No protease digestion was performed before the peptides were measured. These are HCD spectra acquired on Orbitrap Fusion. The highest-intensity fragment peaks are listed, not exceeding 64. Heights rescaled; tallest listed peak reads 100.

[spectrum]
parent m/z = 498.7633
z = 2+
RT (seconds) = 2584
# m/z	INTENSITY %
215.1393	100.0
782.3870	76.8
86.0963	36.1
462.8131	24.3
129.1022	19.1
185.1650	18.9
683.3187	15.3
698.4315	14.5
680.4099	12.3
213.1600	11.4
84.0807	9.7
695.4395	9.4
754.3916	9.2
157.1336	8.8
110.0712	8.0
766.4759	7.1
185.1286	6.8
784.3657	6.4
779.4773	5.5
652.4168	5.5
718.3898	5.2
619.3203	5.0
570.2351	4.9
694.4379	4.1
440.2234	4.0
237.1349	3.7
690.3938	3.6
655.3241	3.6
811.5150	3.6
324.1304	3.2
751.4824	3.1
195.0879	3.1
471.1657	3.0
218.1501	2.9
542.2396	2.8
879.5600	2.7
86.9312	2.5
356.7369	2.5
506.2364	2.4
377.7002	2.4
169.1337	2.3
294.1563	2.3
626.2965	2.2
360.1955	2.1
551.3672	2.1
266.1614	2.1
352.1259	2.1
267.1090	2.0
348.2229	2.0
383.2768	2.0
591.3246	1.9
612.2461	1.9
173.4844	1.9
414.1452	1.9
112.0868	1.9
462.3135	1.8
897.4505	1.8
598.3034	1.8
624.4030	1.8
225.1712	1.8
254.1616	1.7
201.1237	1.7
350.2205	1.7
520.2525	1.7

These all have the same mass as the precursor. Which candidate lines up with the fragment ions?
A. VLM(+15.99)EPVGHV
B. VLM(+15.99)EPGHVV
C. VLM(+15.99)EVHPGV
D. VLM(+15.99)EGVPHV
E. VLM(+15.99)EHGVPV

Candidate E.

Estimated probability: 0.99
Assignments: 215.1393 = y2; 784.3657 = y7; 897.4505 = y8; 213.1600 = b2; 360.1955 = b3; 626.2965 = b5; 683.3187 = b6; 782.3870 = b7; 440.2234 = b8++; 619.3203 = y6-H2O; 718.3898 = b7-CH4SO; 185.1650 = a2; 598.3034 = a5; 655.3241 = a6; 754.3916 = a7; 195.0879 = HG internal; 267.1090 = EH internal; 294.1563 = HGV internal; 324.1304 = EHG internal; 414.1452 = M(+15.99)EH internal; 471.1657 = M(+15.99)EHG internal; 86.0963 = imm L/I; 110.0712 = imm H